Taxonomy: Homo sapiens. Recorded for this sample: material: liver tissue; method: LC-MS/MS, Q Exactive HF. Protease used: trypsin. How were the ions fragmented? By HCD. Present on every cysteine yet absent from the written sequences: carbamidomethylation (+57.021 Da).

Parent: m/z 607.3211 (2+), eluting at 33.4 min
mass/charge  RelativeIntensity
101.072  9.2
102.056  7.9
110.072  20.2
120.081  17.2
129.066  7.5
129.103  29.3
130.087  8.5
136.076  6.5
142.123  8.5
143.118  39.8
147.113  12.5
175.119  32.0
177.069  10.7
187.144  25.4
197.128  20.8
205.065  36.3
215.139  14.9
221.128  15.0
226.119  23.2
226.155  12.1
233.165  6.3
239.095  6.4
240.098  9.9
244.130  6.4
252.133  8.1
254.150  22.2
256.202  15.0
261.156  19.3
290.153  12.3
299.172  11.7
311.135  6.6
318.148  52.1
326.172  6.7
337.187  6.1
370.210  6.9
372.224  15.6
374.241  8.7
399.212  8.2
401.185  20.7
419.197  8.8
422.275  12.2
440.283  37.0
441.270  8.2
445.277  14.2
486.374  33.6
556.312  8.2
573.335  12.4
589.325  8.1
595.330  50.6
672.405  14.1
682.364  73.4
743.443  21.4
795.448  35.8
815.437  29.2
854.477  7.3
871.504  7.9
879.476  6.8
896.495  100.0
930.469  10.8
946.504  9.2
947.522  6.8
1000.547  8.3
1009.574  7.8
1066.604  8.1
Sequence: M(ox)GITISPVSHR
Probability: 99%
Next best: none
Elemental formula: C51H88N16O16S
Precursor error: -0.7 ppm
Explained intensity: 52%
Bonds covered: 8 of 10
Source protein: Cytochrome P450 2J2 (CYP2J2, P51589)
Residues: 485-495
Measured neutral mass: 1212.628 Da
Residues the ladder does not order: P7-V8, S9-H10
Interpreted peaks: 175.12: y1, 399.21: y3, 595.33: y5, 682.36: y6, 795.45: y7, 896.50: y8, 1009.57: y9, 1066.60: y10, 205.07: b2, 318.15: b3, 419.20: b4, 815.44: b8, 879.48: y8-NH3, 254.15: b3-CH4SO, 401.19: b4-H2O, 177.07: a2, 290.15: a3, 187.14: internal-IT-CO, 197.13: internal-PV, 215.14: internal-IT, 110.07: H immonium